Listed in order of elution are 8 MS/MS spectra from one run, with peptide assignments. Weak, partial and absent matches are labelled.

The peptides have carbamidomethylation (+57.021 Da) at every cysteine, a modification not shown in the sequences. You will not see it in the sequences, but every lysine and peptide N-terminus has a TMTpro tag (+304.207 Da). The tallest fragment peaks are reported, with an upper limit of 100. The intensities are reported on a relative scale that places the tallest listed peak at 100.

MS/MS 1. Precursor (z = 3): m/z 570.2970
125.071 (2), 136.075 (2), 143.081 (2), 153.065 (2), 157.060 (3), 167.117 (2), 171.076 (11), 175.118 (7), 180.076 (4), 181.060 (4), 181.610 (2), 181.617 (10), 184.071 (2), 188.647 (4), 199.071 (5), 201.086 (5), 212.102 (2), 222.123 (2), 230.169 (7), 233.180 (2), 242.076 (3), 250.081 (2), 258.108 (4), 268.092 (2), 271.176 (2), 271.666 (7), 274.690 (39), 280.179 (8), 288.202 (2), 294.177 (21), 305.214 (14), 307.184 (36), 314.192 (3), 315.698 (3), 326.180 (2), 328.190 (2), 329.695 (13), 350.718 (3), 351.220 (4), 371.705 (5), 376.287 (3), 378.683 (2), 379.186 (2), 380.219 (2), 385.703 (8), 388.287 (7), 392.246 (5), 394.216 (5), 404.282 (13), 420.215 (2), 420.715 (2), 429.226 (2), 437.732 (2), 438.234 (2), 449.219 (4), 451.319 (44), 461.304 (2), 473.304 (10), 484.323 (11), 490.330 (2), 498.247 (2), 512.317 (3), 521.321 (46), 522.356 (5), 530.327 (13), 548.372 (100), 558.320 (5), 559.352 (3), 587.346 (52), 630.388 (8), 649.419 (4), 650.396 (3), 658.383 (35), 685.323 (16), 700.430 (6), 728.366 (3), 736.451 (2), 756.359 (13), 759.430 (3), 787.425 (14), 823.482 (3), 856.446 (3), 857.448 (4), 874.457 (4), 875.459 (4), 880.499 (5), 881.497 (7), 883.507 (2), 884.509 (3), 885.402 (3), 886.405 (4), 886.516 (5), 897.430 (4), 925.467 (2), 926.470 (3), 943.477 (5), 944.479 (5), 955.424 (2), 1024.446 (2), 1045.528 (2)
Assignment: VS[Phospho]NAESSTPK at M+1
ID confidence: 99%
Theoretical neutral mass: 1706.8737 Da
Matched intensity: 48%
From protein: Fibroblast growth factor receptor substrate 2 (FRS2, Q8WU20)
Order not shown by the fragments: S2-N3
Ion assignments: y1 451.32 | y2 548.37 | y2++ 274.69 | y3 649.42 | y4 736.45 | y5 823.48 | b1 404.28 | b3 685.32 | b4 756.36 | b5 885.40 | b2-H3PO4 473.30 | b3-H3PO4 587.35 | b4-H3PO4 658.38 | b5-H3PO4 787.43 | b6-H3PO4 874.46 | a1 376.29 | a4 728.37 | internal AE 201.09 | whole tag 305.21 | b6-H3PO4 isotope 875.46 | b5 isotope 886.41

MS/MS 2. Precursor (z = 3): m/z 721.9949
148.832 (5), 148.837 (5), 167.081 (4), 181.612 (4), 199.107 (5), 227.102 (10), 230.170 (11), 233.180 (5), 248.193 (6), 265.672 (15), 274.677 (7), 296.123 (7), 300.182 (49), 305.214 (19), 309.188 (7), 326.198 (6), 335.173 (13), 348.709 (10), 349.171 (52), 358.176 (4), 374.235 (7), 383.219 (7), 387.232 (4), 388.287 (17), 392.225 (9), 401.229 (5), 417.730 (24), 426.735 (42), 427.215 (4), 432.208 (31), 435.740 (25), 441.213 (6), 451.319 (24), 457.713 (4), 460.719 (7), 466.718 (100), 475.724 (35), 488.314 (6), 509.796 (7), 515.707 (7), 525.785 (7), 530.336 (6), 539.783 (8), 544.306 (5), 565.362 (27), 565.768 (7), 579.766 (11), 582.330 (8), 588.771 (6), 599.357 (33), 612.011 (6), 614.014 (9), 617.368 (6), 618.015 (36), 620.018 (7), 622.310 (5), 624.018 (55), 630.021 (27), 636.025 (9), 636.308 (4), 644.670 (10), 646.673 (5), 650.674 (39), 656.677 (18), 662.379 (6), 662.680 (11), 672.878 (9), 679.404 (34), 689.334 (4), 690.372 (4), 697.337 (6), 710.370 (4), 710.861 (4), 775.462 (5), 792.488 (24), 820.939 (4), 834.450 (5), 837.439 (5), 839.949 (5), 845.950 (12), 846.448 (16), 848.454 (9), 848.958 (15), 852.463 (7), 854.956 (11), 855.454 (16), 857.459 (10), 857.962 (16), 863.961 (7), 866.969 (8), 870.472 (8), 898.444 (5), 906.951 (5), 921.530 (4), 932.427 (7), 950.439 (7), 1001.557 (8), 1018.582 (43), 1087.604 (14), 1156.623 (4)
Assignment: S[Phospho]RSPS[Phospho]S[Phospho]PELNNK
ID confidence: 55%
Also possible: S[Phospho]RS[Phospho]PSS[Phospho]PELNNK, probability 40%
Too few site-determining ions to place the modification firmly.
From protein: Serine/arginine repetitive matrix protein 2 (SRRM2, Q9UQ35)
Ion assignments (first sequence): y1 451.32 | y2 565.36 | y3 679.40 | y4 792.49 | y5 921.53 | y6 1018.58 | y6++ 509.80 | b3++ 358.18 | y3-NH3 662.38 | y4-NH3 775.46 | y6-NH3 1001.56 | y7-H3PO4 1087.60 | y7-H3PO4++ 544.31 | b2-H3PO4 530.34 | b2-H3PO4++ 265.67 | b3-H3PO4 617.37 | b3-H2O 697.34 | b3-H3PO4++ 309.19 | b3-H2O++ 349.17 | b5-H3PO4++ 441.21 | p-H3PO4+++ 689.33 | whole tag 305.21

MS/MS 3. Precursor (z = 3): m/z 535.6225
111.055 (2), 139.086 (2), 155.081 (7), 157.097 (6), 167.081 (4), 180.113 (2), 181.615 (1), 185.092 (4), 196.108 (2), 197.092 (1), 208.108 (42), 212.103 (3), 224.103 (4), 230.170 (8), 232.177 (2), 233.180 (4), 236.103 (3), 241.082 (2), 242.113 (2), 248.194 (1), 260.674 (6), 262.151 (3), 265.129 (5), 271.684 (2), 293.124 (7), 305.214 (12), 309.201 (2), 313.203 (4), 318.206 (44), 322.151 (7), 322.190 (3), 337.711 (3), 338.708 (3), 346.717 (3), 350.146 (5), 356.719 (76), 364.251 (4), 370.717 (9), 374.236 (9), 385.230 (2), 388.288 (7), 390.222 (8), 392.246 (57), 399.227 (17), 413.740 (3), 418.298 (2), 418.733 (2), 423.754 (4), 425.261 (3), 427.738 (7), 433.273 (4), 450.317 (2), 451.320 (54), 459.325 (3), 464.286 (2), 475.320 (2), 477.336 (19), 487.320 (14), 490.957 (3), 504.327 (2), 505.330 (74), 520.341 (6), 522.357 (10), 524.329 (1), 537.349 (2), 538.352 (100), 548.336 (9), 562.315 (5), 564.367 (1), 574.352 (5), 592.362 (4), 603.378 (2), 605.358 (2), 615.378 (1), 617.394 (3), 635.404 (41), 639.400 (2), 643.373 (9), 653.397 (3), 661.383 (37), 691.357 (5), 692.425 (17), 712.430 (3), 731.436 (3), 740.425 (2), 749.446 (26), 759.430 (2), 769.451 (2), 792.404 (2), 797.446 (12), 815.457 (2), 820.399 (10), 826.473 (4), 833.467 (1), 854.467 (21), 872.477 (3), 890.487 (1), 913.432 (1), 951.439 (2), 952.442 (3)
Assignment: SLSS[Phospho]PGGPSK
ID confidence: 98%
Theoretical neutral mass: 1603.8468 Da
Matched intensity: 60%
From protein: Tether containing UBX domain for GLUT4 (ASPSCR1, Q9BZE9)
Order not shown by the fragments: none
Ion assignments: y1 451.32 | y2 538.35 | y3 635.40 | y3++ 318.21 | y4 692.43 | y4++ 346.72 | y5 749.45 | y6++ 423.75 | b1 392.25 | b2 505.33 | b3 592.36 | b6 913.43 | y2-H2O 520.34 | y2-H2O++ 260.67 | y3-H2O 617.39 | y3-H2O++ 309.20 | y4-H2O++ 337.71 | y5-H2O 731.44 | b2-H2O 487.32 | b3-H2O 574.35 | b4-H3PO4 661.38 | b6-H3PO4 815.46 | b7-H3PO4 872.48 | b7-H2O 952.44 | a1 364.25 | a2 477.34 | a3 564.37 | internal PG 155.08 | internal PS-CO 157.10 | internal PS-H2O 167.08 | internal PS 185.09 | internal PGG 212.10 | internal GPS-H2O 224.10 | internal GPS 242.11 | whole tag 305.21

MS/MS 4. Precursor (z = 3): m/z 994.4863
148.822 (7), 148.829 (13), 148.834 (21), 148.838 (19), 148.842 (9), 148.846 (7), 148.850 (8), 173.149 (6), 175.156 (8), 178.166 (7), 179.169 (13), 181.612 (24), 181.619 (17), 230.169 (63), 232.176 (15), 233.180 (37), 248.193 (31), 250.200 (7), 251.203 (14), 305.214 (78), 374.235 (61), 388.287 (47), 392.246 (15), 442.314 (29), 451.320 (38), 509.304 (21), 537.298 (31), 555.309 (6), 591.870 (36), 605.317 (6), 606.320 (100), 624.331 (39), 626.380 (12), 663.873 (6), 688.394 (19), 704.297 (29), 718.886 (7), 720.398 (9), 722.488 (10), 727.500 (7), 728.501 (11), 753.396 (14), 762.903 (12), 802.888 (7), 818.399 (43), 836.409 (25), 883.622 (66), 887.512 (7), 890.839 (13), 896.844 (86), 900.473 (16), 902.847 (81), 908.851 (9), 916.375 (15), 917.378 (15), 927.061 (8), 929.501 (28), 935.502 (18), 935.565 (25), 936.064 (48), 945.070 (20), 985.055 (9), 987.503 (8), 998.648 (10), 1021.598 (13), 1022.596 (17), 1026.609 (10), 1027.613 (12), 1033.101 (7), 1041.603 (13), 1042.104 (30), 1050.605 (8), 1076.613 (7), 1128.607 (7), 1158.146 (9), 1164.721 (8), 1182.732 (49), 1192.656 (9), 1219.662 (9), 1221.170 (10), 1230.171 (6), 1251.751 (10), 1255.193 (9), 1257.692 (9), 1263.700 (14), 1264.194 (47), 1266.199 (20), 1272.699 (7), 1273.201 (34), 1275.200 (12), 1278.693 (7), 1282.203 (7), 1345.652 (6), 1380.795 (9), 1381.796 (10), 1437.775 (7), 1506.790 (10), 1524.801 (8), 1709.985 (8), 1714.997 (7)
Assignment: S[Phospho]YS[Phospho]PDGKES[Phospho]PSDKK
ID confidence: 80%
Also possible: SY[Phospho]S[Phospho]PDGKES[Phospho]PSDKK, probability 5%
Too few site-determining ions to place the modification firmly.
From protein: Matrin-3 (MATR3, P43243)
Ion assignments (first sequence): y1 451.32 | y2 883.62 | y2++ 442.31 | y3 998.65 | y5 1182.73 | y5++ 591.87 | y5-H2O 1164.72 | y6-H3PO4 1251.75 | y6-H3PO4++ 626.38 | y7-H3PO4 1380.80 | y9-H3PO4++ 935.57 | y11-H3PO4++ 1041.60 | b2-H3PO4 537.30 | b3-H3PO4 704.30 | b5-H3PO4 916.38 | whole tag 305.21 | b5-H3PO4 isotope 917.38 | y9-H3PO4++ isotope 936.06 | y11-H3PO4++ isotope 1042.10 | y7-H3PO4 isotope 1381.80

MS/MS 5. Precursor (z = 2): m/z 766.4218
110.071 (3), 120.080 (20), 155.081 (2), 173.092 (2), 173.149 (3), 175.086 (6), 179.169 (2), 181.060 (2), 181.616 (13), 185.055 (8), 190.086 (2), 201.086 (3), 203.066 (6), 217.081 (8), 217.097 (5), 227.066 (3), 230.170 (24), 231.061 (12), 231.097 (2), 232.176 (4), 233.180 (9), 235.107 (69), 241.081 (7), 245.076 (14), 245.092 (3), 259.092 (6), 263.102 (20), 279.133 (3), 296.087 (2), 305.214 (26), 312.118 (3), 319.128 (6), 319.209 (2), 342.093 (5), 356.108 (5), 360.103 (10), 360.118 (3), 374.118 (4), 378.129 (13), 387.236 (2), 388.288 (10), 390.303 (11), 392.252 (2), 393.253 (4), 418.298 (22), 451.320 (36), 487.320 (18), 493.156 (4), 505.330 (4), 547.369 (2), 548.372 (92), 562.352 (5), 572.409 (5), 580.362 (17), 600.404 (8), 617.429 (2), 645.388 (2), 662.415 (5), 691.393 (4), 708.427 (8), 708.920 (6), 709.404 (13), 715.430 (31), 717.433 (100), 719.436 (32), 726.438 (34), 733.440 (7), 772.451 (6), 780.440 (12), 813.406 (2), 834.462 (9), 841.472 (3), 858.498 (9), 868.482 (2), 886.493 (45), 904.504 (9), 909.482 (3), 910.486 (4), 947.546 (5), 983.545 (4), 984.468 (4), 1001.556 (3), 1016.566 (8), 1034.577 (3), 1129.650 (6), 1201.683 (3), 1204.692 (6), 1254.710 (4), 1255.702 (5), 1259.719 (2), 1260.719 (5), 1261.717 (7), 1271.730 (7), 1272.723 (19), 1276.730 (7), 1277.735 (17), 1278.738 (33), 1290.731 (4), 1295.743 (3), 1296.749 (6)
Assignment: LS[Phospho]LDGNPK
ID confidence: 99%
Theoretical neutral mass: 1530.8304 Da
Matched intensity: 43%
From protein: SPATS2-like protein (SPATS2L, Q9NUQ6)
Order not shown by the fragments: none
Ion assignments: y1 451.32 | y2 548.37 | y3 662.42 | y4 719.44 | y5 834.46 | y6 947.55 | b1 418.30 | b4 813.41 | b6 984.47 | y3-NH3 645.39 | y7-H3PO4 1016.57 | b2-H3PO4 487.32 | b3-H3PO4 600.40 | b4-H3PO4 715.43 | b5-H3PO4 772.45 | b6-H3PO4 886.49 | b7-H3PO4 983.55 | a1 390.30 | p-H3PO4++ 717.43 | whole tag 305.21

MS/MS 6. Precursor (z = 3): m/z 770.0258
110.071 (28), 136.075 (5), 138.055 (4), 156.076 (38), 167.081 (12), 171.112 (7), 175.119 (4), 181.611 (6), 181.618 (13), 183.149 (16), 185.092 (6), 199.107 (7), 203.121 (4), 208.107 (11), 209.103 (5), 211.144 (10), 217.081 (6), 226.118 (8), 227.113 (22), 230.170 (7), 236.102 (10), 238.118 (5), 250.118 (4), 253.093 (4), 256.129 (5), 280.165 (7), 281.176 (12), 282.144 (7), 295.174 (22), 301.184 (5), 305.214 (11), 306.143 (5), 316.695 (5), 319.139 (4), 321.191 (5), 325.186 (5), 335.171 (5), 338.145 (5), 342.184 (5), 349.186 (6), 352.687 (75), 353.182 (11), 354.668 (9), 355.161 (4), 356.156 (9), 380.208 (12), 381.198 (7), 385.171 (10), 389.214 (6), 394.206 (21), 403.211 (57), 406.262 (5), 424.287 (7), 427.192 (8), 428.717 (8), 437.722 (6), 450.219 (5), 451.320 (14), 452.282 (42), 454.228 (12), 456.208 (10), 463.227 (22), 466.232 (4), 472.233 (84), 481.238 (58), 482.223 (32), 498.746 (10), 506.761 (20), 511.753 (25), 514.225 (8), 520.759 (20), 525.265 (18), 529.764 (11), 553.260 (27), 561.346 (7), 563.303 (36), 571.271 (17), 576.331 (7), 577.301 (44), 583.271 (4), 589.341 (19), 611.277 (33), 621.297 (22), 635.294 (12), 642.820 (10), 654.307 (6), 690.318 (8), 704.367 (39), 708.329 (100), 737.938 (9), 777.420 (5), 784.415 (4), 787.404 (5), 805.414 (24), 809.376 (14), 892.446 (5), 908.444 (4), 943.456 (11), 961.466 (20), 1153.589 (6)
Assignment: FHDTSS[Phospho]PLMVTPPSAEAH
ID confidence: 80%
Also possible: FHDTS[Phospho]SPLMVTPPSAEAH, probability 20%
Too few site-determining ions to place the modification firmly.
From protein: Epidermal growth factor receptor substrate 15-like 1 (EPS15L1, Q9UBC2)
Ion assignments (first sequence): y1 156.08 | y2 227.11 | y3 356.16 | y4 427.19 | y5 514.23 | y6 611.28 | y6++ 306.14 | y7 708.33 | y7++ 354.67 | y8 809.38 | y9 908.44 | b1 452.28 | b2 589.34 | b2++ 295.17 | b3 704.37 | b3++ 352.69 | b4 805.41 | b4++ 403.21 | b5 892.45 | b8++ 635.29 | y2-H2O 209.10 | y3-H2O 338.15 | y7-H2O 690.32 | b4-H2O 787.40 | b4-H2O++ 394.21 | b5-H2O++ 437.72 | b6-H3PO4 961.47 | b6-H3PO4++ 481.24 | b7-H3PO4++ 529.76 | a1 424.29 | a2 561.35 | a4 777.42 | internal PS-H2O 167.08 | internal TP-CO 171.11 | internal PL-CO 183.15 | internal PS 185.09 | internal TP 199.11 | internal PL 211.14 | internal DT 217.08 | internal PSA-H2O 238.12 | internal HD 253.09 | internal PSA 256.13 | internal PPS 282.14 | internal PLM 342.18 | internal PPSA 353.18 | internal PSAE 385.17 | internal PSAEA 456.21 | internal PPSAE 482.22 | internal PPSAEA 553.26 | Imm-H 110.07 | whole tag 305.21

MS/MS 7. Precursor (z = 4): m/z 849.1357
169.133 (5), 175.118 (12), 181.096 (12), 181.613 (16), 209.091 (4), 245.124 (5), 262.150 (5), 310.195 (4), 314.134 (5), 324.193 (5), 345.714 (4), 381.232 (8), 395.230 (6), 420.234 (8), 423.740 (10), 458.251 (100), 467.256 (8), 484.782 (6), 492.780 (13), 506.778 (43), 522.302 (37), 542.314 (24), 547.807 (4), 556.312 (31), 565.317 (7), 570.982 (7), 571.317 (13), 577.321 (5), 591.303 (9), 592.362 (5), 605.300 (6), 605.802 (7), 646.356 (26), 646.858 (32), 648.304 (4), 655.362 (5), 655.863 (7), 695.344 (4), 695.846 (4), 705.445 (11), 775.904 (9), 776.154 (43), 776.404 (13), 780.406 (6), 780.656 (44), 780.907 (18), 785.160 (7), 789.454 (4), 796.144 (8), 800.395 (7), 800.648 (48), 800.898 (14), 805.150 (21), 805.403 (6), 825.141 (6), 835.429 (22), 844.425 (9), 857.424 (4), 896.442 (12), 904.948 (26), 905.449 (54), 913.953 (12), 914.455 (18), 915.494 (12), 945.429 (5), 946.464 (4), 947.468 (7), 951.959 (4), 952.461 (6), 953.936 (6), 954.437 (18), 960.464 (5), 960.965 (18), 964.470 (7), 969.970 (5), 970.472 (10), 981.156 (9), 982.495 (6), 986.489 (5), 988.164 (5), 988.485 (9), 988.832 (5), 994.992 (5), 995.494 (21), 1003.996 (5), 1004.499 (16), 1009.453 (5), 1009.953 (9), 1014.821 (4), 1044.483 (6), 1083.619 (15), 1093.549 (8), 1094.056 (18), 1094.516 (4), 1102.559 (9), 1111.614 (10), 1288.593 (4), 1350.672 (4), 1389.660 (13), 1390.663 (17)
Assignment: RGEAAGS[Phospho]PVPT[Phospho]PPRS[Phospho]PAQEEPTDFLSR
ID confidence: 95%
Theoretical neutral mass: 3392.5165 Da
Matched intensity: 36%
From protein: Bcl-2-like protein 12 (BCL2L12, Q9HB09)
Order not shown by the fragments: R1-E3, S7-V9, P10-T11, P12-S15, P16-E19, P21-D23, F24-L25
Ion assignments: y1 175.12 | y2 262.15 | y4 522.30 | y7 835.43 | y8 964.47 | y12 1389.66 | y16++ 953.94 | b3++ 324.19 | b5 789.45 | b5++ 395.23 | b6++ 423.74 | b9++ 605.30 | y2-NH3 245.12 | y8-H2O 946.46 | y16-H3PO4++ 904.95 | y16-NH3++ 945.43 | b7-H3PO4 915.49 | b7-H3PO4++ 458.25 | b8-H3PO4++ 506.78 | b9-H3PO4 1111.61 | b9-H3PO4++ 556.31 | internal PTD 314.13 | b9++ isotope 605.80 | y16-H3PO4++ isotope 905.45 | y12 isotope 1390.66

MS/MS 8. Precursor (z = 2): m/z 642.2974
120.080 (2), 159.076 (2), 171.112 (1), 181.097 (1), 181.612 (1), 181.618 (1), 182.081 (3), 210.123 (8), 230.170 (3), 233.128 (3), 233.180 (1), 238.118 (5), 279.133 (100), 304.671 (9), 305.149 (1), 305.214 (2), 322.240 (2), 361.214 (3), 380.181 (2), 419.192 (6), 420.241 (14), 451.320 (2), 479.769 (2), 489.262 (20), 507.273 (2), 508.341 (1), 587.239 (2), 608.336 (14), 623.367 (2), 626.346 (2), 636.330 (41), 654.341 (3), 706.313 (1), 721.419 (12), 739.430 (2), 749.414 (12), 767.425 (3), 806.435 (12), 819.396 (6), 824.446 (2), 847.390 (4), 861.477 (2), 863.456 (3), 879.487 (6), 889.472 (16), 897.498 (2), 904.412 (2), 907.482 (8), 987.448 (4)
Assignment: DS[Phospho]FIGTPY
ID confidence: 99%
Theoretical neutral mass: 1282.5807 Da
Matched intensity: 68%
Order not shown by the fragments: F3-I4
Ion assignments: y1 182.08 | y2 279.13 | y3 380.18 | b1 420.24 | b2 587.24 | b4 847.39 | b5 904.41 | y4-H2O 419.19 | b2-H3PO4 489.26 | b3-H3PO4 636.33 | b4-H3PO4 749.41 | b5-H3PO4 806.44 | b6-H3PO4 907.48 | b6-H2O 987.45 | a3 706.31 | a4 819.40 | internal GT 159.08 | internal IG 171.11 | Imm-F 120.08 | whole tag 305.21

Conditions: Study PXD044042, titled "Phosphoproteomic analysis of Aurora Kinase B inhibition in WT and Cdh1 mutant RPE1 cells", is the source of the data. The specimen is from Homo sapiens. The study asks how inhibition of Aurora kinase B with barasertib changes protein phosphorylation in wild-type and Cdh1 mutant RPE1 cells. Conditions were multiplexed with TMT16 labelling, and phosphopeptides were enriched and analysed; both runs hold the pooled labelled mix. The sample: strain: RPE1; material: cells; tmt mix: wild type and Cdh1 mutant, barasertib and untreated. Digestion protease: trypsin. Fragmentation: HCD; instrument: Orbitrap Eclipse.